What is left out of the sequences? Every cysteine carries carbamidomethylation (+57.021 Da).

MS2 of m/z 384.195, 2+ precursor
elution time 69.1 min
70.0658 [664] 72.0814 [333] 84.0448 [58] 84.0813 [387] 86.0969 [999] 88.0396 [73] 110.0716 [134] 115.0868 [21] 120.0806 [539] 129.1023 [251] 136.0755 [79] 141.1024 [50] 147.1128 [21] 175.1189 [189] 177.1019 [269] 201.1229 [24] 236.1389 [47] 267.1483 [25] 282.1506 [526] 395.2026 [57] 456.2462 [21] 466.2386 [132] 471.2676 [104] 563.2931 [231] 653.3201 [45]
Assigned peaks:
ion	m/z
y1	175.1189
y3	395.2026
y4	466.2386
y5	563.2931
y5++	282.1506
a2	177.1019
immonium P	70.0658
immonium F	120.0806
immonium Y	136.0755
Match: GFPAGYR
Assignment confidence: fairly confident
PTMs: none | Matched intensity: 51% | Protein match: NAD-specific glutamate dehydrogenase (gdhB, Q88L55) | Species: Pseudomonas putida | Measured neutral mass: 766.375 Da | Order not shown by the fragments: G1-F2, G5-Y6

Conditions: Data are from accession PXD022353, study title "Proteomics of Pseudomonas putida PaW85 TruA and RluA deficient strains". Organism: Pseudomonas putida KT2440. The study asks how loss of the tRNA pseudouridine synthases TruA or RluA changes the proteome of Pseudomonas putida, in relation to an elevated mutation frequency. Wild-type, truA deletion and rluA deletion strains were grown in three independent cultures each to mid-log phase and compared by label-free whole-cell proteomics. Conditions of this sample: strain: PaW85 (KT2440 isogenic); material: whole cells; genotype: rluA deletion; medium: M9 glucose + casamino acids; time: mid-log phase. Enzyme used for proteolysis: trypsin. Mass spectrometer used: LTQ Orbitrap XL.